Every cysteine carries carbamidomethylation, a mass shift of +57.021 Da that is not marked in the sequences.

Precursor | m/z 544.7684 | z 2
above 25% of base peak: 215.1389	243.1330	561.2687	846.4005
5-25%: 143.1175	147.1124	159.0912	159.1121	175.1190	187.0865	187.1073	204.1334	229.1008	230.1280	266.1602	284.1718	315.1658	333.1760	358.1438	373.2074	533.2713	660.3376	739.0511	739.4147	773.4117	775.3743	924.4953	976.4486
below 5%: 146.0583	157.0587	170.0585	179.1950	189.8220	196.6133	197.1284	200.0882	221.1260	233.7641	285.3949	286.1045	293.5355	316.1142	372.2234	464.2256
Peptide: IEADVPMEGK (99%)
Modifications: none
Error: +0.3 ppm
Share of listed intensity explained: 60%
Cleavages seen: 6 of 9
Order not shown by the fragments: I1-E2, A3-D4, P6-M7
Labelled peaks: 147.1124 = y1, 187.1073 = y2-NH3, 197.1284 = int VP, 204.1334 = y2, 215.1389 = a2, 229.1008 = int PM, 243.1330 = b2, 315.1658 = y3-H2O, 316.1142 = int EAD, 333.1760 = y3, 358.1438 = int PME, 561.2687 = y5, 660.3376 = y6, 846.4005 = y8

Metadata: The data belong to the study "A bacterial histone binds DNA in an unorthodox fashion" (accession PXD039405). Sample conditions: organism: Bdellovibrio bacteriovorus; material: cells; extract: whole cell extract; method: Q Exactive, HCD, 120 min gradient. The digest was prepared with trypsin. Peptides were fragmented with HCD.